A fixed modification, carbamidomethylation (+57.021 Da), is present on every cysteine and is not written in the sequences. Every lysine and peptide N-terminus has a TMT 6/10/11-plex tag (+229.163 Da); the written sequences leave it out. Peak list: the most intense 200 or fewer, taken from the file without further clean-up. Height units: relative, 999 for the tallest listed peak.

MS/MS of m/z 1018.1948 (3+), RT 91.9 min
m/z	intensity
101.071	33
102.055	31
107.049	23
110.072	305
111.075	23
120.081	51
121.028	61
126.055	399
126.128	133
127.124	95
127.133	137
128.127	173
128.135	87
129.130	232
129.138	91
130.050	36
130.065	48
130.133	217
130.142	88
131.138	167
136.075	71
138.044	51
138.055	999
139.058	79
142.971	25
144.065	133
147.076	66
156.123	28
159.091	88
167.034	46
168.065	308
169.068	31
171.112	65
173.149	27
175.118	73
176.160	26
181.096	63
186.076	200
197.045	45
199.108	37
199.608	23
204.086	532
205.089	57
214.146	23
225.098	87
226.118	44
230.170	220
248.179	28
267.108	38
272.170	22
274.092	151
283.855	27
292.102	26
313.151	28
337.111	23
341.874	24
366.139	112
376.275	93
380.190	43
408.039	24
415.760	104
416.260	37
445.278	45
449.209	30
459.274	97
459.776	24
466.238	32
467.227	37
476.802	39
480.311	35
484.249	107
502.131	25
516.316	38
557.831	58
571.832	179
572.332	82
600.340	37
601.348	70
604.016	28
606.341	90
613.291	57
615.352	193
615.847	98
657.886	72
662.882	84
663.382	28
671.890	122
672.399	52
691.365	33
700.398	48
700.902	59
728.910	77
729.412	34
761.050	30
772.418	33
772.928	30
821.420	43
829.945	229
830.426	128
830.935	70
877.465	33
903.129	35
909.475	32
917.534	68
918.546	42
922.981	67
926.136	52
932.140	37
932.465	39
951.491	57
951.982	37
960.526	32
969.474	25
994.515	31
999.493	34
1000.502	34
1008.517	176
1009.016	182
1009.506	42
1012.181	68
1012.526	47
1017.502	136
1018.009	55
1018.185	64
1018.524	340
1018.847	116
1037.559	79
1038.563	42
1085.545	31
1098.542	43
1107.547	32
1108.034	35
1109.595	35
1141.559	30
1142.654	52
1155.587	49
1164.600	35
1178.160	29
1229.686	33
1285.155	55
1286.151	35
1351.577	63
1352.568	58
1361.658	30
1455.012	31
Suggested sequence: KNESPQSLGGSDWGNPTLLEHSLQ
Estimated probability: 99%
Molecular formula: C127[13C]8H212N34[15N]2O44
Precursor error: -1.4 ppm
Matched intensity: 43%
Bonds covered: 16 of 23
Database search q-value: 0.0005
Peak labels: imm. Q at 101.07, imm. E at 102.06, imm. H at 110.07, imm. H iso1 at 111.08, reporter at 126.13, reporter at 127.12, reporter at 127.13, reporter at 128.13, reporter at 128.14, reporter at 129.13, reporter at 129.14, reporter at 130.13, reporter at 130.14, reporter at 131.14, y1 at 147.08, imm. W at 159.09, cleaved tag at 230.17, internal SPQ at 313.15, internal LEH at 380.19, b3++ at 415.76, b3++ iso1 at 416.26, b4++ at 459.27, b4++ iso1 at 459.78, y4-H2O at 466.24, y4-NH3 at 467.23, y4 at 484.25, b6++ at 571.83, b6++ iso1 at 572.33, b7-H2O++ at 606.34, y5 at 613.29, b7++ at 615.35, b8-H2O++ at 662.88, b8-H2O++ iso1 at 663.38, b8++ at 671.89, b9++ at 700.40, b9++ iso1 at 700.90, b10++ at 728.91, b10++ iso1 at 729.41, b11++ at 772.42, b12-NH3++ at 821.42, b12++ at 829.95, b4 at 917.53, b4 iso1 at 918.55, b13++ at 922.98, b14++ at 951.49, b15-H2O++ at 999.49, b15++ at 1008.52, b15++ iso1 at 1009.02, precursor-H2O+++ at 1012.18, y9 at 1037.56, y9 iso1 at 1038.56, b17-H2O++ at 1098.54, b17++ at 1107.55, b6 at 1142.65, b18-NH3++ at 1155.59, b7 at 1229.69, b20++ at 1285.16

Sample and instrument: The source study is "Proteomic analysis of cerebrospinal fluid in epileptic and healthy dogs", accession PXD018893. Derived from Canis lupus familiaris. Sample conditions: material: cerebrospinal fluid. Proteins were proteolysed with trypsin. Instrument | Q Exactive Plus.